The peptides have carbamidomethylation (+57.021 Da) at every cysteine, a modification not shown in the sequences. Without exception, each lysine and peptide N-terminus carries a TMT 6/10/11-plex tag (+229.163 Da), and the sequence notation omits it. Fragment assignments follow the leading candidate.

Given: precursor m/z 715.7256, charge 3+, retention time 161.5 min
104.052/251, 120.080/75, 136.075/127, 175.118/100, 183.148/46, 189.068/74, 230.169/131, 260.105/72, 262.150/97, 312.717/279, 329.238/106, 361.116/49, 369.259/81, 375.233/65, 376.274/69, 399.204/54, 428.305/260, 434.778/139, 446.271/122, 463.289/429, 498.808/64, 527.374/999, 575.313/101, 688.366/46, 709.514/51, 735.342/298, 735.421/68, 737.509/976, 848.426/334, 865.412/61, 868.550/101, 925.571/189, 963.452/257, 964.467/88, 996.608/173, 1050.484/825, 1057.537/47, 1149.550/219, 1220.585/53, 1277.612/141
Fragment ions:
175.118: y1
262.150: y2
375.233: y3
446.271: y4
575.313: y5
735.342: y6
848.426: y7
963.452: y8
1050.484: y9
1149.550: y10
1220.585: y11
1277.612: y12
329.238: b1
428.305: b2
527.374: b3
737.509: b5
868.550: b6
925.571: b7
996.608: b8
709.514: a5
189.068: MG internal
260.105: MGA internal
361.116: CEA internal
399.204: PLMG internal
104.052: imm(M)
230.169: tag ion
Best candidate: VVVPLMGAVSDLCEALSR
Estimated confidence: very strong, 99%
Mods: only the fixed ones
Calculated mass: 2144.1536 Da
Error: +0.6 ppm
Bond coverage: 16 of 17
Protein: Ubiquitin carboxyl-terminal hydrolase (USP4, A0ABI7ZS86)
Residues: 507-524
Taxon: Felis catus
Precursor neutral mass: 2144.155 Da

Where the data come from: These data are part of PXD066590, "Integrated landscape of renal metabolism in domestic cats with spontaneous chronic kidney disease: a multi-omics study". The sample comes from Felis catus. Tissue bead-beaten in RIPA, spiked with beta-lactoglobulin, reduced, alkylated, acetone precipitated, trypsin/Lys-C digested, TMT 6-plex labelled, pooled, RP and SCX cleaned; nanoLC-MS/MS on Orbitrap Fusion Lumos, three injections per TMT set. Recorded for this sample: material: kidney cortex. The digest was prepared with trypsin. Acquisition was done on Orbitrap Fusion Lumos.